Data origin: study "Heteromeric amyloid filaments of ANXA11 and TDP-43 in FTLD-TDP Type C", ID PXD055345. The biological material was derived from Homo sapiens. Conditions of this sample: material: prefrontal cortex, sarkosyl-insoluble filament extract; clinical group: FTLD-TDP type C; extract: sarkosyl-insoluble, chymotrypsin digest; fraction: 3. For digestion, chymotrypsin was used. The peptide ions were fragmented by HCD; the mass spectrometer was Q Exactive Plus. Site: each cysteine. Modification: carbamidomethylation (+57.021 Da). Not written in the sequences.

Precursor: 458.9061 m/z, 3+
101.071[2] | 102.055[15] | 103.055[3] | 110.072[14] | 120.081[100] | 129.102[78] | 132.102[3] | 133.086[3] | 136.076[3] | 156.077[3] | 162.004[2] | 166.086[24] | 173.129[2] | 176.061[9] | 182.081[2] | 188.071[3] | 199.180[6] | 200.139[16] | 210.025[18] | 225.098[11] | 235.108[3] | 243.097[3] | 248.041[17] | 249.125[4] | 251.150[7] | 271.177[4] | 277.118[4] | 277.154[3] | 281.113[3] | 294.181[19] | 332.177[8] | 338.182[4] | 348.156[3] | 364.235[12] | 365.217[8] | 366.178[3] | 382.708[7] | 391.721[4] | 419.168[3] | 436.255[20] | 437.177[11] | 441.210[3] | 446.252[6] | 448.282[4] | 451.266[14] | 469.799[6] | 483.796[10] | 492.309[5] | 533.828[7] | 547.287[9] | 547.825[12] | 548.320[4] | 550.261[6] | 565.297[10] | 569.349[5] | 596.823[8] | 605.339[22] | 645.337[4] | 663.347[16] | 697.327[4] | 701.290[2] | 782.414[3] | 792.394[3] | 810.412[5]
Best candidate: IIHSPDFEAAKF
Match confidence: confident, 99%
Mods: none | Formula: C65H95N15O18 | Intensity explained: 56% | Bond coverage: 9 of 11 | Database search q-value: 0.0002 | Taxon: Homo sapiens | Neutral mass: 1373.696 Da
Identified fragments:
101.071[2] = unknown | 102.055[15] = E immonium | 103.055[3] = unknown | 110.072[14] = H immonium | 120.081[100] = F immonium | 129.102[78] = unknown | 132.102[3] = unknown | 133.086[3] = unknown | 136.076[3] = unknown | 156.077[3] = unknown | 162.004[2] = unknown | 166.086[24] = y1 | 173.129[2] = unknown | 176.061[9] = unknown | 182.081[2] = unknown | 188.071[3] = unknown | 199.180[6] = a2 | 200.139[16] = int. AK | 210.025[18] = unknown | 225.098[11] = int. HS | 235.108[3] = unknown | 243.097[3] = unknown | 248.041[17] = unknown | 249.125[4] = int. FE-28 | 251.150[7] = int. IH | 271.177[4] = int. AAK | 277.118[4] = int. FE | 277.154[3] = y2-17 | 281.113[3] = unknown | 294.181[19] = y2 | 332.177[8] = b6^2 | 338.182[4] = int. IHS | 348.156[3] = int. FEA | 364.235[12] = b3 | 365.217[8] = y3 | 366.178[3] = unknown | 382.708[7] = unknown | 391.721[4] = unknown | 419.168[3] = unknown | 436.255[20] = y4 | 437.177[11] = int. HSPD | 441.210[3] = unknown | 446.252[6] = unknown | 448.282[4] = unknown | 451.266[14] = b4 | 469.799[6] = unknown | 483.796[10] = unknown | 492.309[5] = unknown | 533.828[7] = unknown | 547.287[9] = y5-18 | 547.825[12] = unknown | 548.320[4] = b5 | 550.261[6] = unknown | 565.297[10] = y5 | 569.349[5] = unknown | 596.823[8] = unknown | 605.339[22] = unknown | 645.337[4] = b6-18 | 663.347[16] = b6 | 697.327[4] = unknown | 701.290[2] = unknown | 782.414[3] = unknown | 792.394[3] = unknown | 810.412[5] = b7